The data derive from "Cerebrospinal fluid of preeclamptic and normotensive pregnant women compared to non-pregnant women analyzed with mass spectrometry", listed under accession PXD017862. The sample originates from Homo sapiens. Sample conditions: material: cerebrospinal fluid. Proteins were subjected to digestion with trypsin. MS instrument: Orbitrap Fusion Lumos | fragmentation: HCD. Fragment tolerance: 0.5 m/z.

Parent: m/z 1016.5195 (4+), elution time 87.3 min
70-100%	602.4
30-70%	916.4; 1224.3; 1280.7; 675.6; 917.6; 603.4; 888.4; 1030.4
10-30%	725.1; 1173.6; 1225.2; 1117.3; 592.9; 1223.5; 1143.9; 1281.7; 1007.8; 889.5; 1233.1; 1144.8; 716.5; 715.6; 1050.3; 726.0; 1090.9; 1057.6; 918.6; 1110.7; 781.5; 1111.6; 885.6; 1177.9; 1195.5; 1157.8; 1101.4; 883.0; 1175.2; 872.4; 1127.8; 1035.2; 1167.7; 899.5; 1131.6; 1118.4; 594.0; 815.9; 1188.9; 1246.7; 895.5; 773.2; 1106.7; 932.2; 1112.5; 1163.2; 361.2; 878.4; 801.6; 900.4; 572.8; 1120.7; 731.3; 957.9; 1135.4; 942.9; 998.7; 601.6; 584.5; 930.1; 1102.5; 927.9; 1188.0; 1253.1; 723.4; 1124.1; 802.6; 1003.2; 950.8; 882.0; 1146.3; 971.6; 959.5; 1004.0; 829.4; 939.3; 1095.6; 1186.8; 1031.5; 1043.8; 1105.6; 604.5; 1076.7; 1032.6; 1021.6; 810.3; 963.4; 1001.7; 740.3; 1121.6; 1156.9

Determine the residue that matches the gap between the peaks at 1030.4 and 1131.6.
Peak-to-peak difference 101.2; matches threonine (T), residue mass 101.0.

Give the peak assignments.
ion	m/z
y3	361.2
y6	602.4
y7	715.6
y9	916.4
y11	1143.9
y22(2+)	1195.5
b9	1030.4
b10	1131.6
b12(2+)	675.6
b24(3+)	888.4
y6 isotope	603.4
y9 isotope	917.6
y11 isotope	1144.8

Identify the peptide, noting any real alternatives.
#1 NNNEKDMALTAFVLISLQEAKDICEEQVNSLPGSITK - 99%

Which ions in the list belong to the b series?
b9, b10, b12 and b24.